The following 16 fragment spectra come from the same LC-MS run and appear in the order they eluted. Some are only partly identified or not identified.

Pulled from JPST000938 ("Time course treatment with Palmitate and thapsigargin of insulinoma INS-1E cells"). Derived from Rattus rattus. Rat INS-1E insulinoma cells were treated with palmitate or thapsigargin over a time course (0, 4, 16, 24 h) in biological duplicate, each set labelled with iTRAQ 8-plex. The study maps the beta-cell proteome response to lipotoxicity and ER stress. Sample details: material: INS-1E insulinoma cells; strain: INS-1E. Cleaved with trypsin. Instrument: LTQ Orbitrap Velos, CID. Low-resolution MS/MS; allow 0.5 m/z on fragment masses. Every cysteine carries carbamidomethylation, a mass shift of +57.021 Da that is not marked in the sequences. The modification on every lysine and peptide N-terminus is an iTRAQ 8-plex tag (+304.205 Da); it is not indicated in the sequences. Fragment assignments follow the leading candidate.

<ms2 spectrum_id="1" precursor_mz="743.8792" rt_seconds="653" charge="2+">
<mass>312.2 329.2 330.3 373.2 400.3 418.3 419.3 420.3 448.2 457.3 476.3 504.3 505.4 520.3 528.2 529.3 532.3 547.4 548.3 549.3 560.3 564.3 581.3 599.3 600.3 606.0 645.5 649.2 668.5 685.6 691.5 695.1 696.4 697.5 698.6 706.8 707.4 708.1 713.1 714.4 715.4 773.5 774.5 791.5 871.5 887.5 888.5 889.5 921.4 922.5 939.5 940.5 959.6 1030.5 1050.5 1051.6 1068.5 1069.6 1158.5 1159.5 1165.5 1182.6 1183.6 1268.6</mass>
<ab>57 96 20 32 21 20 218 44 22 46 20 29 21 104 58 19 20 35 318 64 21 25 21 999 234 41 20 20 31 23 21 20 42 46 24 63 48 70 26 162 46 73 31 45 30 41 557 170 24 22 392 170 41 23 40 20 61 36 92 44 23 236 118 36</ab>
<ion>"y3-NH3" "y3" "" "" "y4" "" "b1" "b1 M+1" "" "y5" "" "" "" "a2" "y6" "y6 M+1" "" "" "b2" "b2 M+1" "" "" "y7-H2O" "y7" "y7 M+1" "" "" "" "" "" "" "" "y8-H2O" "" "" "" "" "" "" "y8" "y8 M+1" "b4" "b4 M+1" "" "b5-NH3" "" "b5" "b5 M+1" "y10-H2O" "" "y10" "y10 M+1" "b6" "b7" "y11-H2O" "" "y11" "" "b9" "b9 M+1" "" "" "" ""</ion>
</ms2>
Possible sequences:
  NEPQN(+0.98)AAGAPGR (very strong)
Calculated mass: 1485.7479 Da | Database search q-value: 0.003 | Order not shown by the fragments: P3-Q4, P10-R12

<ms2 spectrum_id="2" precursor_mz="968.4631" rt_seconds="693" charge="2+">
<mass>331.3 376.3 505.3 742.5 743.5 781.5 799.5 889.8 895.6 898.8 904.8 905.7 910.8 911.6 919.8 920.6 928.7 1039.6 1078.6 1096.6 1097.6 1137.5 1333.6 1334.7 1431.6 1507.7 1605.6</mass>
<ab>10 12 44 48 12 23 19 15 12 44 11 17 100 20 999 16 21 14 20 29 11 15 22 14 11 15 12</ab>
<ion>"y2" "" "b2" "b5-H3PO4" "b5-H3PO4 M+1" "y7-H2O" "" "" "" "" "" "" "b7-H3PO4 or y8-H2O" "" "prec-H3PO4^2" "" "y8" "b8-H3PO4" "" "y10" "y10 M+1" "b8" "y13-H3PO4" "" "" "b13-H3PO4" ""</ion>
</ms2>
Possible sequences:
  AEPAS(+79.97)PAEAPQGDRR (strong)
Calculated mass: 1934.9154 Da | Order not shown by the fragments: A1-E2, P3-S5, P6-A7, A9-D13

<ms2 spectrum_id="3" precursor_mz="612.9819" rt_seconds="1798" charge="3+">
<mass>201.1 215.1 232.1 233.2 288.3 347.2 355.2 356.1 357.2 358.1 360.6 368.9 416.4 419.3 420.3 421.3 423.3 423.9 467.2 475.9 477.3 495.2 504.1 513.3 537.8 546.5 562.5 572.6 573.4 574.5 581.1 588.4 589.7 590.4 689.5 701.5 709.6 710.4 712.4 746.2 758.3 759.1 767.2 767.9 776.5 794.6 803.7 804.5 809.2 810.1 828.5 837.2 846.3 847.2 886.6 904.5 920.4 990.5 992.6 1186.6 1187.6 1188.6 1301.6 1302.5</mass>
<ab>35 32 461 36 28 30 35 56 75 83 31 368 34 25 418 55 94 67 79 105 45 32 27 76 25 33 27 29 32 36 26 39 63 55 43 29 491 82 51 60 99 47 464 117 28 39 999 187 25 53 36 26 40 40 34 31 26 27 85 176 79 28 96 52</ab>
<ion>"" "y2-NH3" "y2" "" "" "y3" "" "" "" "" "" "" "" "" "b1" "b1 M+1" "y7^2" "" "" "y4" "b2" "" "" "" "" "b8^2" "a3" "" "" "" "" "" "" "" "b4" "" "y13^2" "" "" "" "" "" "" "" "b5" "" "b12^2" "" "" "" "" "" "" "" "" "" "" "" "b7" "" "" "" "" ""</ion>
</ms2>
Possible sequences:
  N(+0.98)GLVSSEVRNEDGR (strong)
Calculated mass: 1835.9280 Da | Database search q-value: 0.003 | Order not shown by the fragments: L3-V4, S6-E7, R9-N10, G13-R14

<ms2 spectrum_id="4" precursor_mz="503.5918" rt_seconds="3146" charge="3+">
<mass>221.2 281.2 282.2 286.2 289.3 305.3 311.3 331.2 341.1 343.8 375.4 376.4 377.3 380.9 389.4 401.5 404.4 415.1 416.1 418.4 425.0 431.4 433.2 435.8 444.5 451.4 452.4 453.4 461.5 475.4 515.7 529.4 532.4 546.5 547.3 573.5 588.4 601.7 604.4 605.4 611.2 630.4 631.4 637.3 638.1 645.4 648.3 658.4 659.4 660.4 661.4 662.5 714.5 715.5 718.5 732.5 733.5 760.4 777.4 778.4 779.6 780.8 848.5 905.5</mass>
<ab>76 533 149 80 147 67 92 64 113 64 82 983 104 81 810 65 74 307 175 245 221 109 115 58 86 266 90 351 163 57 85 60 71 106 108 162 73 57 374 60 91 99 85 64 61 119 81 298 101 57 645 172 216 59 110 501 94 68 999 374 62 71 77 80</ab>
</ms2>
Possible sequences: no confident match

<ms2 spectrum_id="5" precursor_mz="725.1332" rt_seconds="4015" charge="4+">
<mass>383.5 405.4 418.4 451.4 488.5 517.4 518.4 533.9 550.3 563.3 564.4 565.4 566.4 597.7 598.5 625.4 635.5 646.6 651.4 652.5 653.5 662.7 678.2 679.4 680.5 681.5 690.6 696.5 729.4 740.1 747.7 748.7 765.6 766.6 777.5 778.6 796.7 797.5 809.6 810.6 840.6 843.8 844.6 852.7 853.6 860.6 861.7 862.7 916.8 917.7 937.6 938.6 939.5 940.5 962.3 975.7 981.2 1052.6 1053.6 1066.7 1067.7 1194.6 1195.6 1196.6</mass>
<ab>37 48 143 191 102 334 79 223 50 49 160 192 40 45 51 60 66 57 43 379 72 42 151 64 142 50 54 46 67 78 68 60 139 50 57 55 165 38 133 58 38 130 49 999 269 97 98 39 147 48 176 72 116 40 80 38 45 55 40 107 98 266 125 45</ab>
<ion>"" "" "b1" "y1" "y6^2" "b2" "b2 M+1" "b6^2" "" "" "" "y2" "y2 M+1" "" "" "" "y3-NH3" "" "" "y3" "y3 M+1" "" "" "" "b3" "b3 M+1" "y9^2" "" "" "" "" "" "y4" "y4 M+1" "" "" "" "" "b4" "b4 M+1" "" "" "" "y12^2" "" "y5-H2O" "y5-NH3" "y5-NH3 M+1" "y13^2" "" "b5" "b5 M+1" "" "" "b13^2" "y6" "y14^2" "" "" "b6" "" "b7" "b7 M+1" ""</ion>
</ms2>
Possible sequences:
  LVYEQEQPLNCDEPILSNK (very strong)
Calculated mass: 2896.5102 Da | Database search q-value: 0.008 | Order not shown by the fragments: P8-N10, C11-E13, P14-I15

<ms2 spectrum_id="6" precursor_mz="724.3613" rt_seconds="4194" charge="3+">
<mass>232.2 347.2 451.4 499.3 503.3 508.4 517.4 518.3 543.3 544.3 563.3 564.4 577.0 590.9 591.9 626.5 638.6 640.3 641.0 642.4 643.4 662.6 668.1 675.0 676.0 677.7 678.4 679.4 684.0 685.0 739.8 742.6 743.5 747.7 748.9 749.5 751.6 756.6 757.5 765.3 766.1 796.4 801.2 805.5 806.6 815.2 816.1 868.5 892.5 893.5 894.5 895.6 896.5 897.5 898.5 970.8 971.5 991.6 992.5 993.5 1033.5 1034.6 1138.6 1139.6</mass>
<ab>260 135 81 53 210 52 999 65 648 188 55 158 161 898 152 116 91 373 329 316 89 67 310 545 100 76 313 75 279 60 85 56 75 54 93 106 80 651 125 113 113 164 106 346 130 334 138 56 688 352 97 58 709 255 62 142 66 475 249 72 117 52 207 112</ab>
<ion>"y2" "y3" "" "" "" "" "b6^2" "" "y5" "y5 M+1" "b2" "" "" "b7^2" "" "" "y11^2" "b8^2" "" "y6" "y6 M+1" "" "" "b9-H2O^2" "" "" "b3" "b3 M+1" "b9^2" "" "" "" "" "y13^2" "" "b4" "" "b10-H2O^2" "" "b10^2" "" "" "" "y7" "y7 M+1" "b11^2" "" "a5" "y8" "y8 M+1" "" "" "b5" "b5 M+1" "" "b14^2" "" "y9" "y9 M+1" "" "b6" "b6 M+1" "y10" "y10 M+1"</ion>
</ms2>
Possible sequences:
  EEDAFHFVSYVPVN(+0.98)GR (very strong)
Calculated mass: 2170.0638 Da | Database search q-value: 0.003 | Order not shown by the fragments: E1-E2, P12-V13, G15-R16

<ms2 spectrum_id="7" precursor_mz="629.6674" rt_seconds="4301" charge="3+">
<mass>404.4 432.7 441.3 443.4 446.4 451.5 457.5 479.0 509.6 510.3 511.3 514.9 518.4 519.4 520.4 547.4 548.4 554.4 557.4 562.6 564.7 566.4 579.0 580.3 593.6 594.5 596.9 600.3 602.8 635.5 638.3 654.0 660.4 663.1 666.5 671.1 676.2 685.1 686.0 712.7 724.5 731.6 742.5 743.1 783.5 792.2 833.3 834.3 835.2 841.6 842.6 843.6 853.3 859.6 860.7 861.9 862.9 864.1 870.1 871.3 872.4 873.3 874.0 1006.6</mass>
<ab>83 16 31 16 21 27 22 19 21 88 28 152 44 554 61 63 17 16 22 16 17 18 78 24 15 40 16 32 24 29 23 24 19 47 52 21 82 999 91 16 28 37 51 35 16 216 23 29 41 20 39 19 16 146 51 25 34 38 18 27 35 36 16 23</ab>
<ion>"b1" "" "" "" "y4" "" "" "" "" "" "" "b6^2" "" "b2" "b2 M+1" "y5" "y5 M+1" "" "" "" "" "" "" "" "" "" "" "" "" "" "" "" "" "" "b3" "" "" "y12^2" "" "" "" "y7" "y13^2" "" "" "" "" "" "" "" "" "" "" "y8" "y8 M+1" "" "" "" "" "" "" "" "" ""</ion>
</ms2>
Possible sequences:
  VDFPQDQLATLTGR plus a sodium ion in place of a proton (+21.982 Da), site not determined (strong)

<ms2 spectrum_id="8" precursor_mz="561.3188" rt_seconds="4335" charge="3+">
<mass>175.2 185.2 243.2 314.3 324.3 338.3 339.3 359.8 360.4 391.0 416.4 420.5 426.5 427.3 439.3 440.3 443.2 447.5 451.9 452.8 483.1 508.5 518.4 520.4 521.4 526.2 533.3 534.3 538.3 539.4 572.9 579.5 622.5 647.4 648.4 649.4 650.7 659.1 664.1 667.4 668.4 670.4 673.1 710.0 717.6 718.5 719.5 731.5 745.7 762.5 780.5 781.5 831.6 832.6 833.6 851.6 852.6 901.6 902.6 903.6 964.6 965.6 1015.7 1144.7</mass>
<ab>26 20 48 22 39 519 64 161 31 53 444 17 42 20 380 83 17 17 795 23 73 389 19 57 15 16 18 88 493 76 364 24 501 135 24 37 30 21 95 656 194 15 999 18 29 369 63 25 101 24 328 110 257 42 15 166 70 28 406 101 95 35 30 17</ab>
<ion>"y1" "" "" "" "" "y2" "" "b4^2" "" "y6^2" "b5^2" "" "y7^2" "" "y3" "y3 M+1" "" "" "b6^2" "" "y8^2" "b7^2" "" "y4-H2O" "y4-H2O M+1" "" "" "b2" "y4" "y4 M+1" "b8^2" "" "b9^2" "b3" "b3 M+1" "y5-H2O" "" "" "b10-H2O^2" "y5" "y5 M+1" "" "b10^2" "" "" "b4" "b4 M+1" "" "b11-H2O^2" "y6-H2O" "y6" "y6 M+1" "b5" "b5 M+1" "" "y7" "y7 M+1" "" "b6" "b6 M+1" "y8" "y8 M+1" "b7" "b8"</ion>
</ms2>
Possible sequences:
  N(+0.98)NIALALEVTYR (moderate)
  NN(+0.98)IALALEVTYR (very weak)
Too few site-determining ions to place the modification firmly.

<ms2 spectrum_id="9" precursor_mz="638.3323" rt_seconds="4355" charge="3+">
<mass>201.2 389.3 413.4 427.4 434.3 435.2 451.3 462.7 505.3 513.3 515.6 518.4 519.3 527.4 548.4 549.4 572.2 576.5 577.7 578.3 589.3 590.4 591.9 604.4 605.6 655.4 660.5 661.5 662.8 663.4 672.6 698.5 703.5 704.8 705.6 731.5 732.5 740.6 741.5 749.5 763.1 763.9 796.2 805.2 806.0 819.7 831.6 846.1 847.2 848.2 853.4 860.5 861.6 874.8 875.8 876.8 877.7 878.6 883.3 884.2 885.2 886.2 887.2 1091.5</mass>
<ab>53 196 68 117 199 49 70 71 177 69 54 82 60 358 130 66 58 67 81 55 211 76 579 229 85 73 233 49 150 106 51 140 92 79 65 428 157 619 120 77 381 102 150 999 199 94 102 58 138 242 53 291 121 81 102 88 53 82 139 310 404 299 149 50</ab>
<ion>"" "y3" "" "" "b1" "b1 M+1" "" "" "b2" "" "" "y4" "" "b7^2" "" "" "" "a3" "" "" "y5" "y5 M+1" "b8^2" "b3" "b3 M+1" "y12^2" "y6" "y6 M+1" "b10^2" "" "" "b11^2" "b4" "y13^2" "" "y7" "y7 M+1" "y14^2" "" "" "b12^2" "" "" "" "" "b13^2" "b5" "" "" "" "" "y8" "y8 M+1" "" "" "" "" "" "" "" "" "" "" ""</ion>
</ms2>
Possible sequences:
  EAVVQAEEAAAEITR with a sodium ion in place of a proton (+21.982 Da) (unlocalised) (strong)

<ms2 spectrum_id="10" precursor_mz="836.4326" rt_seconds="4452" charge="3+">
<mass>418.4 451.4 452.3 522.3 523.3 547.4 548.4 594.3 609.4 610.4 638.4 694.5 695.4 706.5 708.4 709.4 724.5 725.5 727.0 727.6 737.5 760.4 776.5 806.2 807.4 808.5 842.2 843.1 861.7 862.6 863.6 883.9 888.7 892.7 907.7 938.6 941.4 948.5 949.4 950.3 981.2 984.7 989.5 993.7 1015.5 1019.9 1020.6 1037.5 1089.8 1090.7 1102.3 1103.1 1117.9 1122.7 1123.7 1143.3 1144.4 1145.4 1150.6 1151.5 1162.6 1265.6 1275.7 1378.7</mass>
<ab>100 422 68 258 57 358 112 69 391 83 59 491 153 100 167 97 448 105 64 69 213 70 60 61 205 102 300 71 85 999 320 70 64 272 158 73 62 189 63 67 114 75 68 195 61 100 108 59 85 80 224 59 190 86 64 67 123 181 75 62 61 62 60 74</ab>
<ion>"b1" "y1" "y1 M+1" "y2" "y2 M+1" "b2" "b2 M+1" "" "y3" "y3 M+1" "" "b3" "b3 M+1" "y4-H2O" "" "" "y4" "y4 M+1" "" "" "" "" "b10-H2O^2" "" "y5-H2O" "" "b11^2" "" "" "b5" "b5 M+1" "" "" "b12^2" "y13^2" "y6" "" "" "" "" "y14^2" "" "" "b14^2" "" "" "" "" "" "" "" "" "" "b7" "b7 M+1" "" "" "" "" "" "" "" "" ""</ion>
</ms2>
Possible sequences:
  LEFPAPYW(+31.99)DNITDSAK (strong)
Calculated mass: 2506.2841 Da | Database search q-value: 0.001 | Order not shown by the fragments: P4-A5, P6-Y7, W8-N10

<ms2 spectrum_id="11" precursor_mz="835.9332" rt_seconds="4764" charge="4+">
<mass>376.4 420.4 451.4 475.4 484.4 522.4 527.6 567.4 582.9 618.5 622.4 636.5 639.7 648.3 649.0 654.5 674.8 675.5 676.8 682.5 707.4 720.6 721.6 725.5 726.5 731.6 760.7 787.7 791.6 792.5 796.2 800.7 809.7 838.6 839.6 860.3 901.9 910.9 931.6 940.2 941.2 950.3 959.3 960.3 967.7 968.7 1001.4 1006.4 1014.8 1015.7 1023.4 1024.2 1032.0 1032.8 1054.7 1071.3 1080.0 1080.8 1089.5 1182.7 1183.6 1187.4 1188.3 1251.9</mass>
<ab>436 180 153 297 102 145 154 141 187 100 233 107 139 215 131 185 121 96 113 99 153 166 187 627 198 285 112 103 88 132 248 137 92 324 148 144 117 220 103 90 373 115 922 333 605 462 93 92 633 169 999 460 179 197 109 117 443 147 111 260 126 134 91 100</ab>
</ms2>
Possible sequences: not identified

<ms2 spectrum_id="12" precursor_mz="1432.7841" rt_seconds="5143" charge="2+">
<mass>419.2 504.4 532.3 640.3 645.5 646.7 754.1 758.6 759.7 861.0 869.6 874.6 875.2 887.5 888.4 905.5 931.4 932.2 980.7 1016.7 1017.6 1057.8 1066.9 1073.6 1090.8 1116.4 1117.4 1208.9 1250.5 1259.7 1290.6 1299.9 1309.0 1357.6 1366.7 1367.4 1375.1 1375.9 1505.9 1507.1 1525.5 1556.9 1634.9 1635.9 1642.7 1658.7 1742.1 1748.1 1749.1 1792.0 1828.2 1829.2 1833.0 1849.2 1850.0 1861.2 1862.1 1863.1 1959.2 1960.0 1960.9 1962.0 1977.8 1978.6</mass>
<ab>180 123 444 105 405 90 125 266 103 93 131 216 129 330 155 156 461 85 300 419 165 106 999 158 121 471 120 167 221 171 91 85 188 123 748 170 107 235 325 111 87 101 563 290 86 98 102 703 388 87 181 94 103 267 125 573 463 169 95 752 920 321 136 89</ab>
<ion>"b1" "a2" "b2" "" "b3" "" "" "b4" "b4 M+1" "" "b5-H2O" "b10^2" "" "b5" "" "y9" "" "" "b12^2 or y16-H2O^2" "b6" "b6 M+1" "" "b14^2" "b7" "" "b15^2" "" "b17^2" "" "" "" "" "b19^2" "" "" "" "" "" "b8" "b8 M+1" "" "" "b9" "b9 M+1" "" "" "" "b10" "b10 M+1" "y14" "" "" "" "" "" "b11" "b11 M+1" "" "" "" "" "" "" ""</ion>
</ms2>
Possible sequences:
  NIILEEGKEILVGDVGQTVDD (very strong)
Calculated mass: 2863.5640 Da | Order not shown by the fragments: G13-D14, G16-Q17, T18-V19

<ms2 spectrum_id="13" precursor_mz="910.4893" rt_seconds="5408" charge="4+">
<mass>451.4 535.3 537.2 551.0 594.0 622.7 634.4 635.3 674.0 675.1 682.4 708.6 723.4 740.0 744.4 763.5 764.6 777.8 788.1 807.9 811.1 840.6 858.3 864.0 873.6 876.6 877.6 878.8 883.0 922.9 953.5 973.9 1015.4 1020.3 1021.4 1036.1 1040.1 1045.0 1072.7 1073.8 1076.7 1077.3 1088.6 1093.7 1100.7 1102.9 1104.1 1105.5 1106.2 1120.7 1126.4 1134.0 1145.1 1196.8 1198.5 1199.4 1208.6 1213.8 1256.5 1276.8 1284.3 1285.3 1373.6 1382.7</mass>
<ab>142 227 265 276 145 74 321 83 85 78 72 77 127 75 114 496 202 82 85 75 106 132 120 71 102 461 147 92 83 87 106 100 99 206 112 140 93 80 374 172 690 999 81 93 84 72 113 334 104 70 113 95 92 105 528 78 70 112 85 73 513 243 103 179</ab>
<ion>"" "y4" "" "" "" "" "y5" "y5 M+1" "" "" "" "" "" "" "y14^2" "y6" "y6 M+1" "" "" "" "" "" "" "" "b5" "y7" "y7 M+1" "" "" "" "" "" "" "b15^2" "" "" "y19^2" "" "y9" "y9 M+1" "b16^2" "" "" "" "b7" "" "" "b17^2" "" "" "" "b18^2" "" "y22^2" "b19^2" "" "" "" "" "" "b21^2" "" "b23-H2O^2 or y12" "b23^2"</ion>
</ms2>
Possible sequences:
  NVQNINLFVVDEVHLIGGEN(+0.98)GPVLEVICSR (weak)
  NVQNINLFVVDEVHLIGGENGPVLEVICSR isolated at M+1 (very weak)
The 1 Da shift has two readings: isotope or deamidation.

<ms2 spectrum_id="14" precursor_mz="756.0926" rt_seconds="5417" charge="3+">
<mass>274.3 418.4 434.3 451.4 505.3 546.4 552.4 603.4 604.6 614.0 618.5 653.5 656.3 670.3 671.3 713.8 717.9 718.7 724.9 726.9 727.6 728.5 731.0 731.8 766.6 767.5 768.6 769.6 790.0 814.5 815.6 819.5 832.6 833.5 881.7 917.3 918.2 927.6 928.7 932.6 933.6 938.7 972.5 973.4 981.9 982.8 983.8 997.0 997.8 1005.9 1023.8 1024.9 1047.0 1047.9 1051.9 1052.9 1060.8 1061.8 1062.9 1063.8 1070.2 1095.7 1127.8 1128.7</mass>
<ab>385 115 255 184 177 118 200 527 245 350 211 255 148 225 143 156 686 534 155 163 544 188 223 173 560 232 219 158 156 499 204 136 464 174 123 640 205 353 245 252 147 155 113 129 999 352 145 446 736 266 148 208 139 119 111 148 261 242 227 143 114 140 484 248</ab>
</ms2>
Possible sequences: unassigned

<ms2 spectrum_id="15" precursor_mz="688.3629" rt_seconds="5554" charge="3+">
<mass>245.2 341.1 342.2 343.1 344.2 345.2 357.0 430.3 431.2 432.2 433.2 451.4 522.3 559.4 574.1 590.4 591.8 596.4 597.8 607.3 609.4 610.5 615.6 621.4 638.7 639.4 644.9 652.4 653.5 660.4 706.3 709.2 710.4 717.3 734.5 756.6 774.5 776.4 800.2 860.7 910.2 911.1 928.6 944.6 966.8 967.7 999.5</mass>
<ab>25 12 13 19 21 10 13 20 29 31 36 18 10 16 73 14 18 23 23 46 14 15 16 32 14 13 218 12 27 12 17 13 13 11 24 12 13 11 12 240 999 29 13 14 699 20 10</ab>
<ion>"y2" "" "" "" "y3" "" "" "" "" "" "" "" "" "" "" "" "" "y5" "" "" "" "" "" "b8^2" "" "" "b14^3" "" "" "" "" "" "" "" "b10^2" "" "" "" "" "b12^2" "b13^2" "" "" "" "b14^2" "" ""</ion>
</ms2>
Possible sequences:
  ECANGYLELLDHVLL (moderate)

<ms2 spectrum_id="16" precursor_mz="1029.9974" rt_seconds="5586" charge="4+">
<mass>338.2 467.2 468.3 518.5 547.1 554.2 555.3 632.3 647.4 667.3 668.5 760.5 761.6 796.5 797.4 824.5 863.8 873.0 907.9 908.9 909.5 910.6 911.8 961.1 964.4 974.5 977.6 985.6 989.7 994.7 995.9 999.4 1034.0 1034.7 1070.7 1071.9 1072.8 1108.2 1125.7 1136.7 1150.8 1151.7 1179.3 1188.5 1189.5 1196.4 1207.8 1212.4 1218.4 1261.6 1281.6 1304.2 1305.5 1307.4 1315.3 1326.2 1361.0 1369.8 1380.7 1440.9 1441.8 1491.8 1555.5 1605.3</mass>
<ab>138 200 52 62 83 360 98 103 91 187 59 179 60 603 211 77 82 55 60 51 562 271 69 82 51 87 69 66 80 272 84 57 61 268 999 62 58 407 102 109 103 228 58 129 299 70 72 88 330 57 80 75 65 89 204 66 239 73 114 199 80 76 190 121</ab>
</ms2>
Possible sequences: none found